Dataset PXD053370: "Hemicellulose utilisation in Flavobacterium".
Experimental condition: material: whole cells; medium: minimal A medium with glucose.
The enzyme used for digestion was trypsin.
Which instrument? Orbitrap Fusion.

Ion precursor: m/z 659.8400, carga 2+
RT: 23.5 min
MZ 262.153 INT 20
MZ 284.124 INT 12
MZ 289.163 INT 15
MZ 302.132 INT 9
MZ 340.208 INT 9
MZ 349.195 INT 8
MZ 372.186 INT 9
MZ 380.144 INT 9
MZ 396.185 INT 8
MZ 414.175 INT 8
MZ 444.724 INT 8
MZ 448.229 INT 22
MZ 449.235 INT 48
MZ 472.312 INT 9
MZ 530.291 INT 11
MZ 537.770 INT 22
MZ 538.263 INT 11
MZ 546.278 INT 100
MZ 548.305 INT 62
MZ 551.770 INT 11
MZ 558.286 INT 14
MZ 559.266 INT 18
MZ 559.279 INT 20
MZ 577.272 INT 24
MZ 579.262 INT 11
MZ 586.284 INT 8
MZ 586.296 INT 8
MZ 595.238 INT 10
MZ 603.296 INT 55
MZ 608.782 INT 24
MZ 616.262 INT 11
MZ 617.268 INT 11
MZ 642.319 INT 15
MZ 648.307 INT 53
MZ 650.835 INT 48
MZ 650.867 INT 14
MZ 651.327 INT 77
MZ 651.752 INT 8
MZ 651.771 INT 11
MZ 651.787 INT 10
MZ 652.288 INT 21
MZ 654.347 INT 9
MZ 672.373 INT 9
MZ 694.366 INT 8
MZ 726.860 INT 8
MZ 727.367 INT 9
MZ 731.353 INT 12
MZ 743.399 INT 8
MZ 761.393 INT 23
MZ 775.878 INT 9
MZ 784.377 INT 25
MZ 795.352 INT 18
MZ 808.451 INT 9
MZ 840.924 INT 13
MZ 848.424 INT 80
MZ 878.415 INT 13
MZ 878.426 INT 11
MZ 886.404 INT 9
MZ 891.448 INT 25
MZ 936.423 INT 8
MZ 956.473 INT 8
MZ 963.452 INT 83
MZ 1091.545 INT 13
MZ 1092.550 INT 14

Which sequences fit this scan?
LNKDSIAEWSR
Confidence: 0.99

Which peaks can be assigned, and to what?
- 262.153: y_2
- 448.229: y_3
- 530.291: a_5
- 537.770: y_9-NH3^2
- 546.278: y_9^2
- 558.286: b_5
- 559.266: y_4-H2O
- 577.272: y_4
- 603.296: y_10^2
- 648.307: y_5
- 650.835: prec-H2O^2
- 651.327: prec-NH3^2
- 654.347: b_6-NH3
- 761.393: y_6
- 848.424: y_7
- 963.452: y_8
- 1091.545: y_9
- 1092.550: y_9 iso1

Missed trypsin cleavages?
The chain stayed uncut after K3, which makes 1.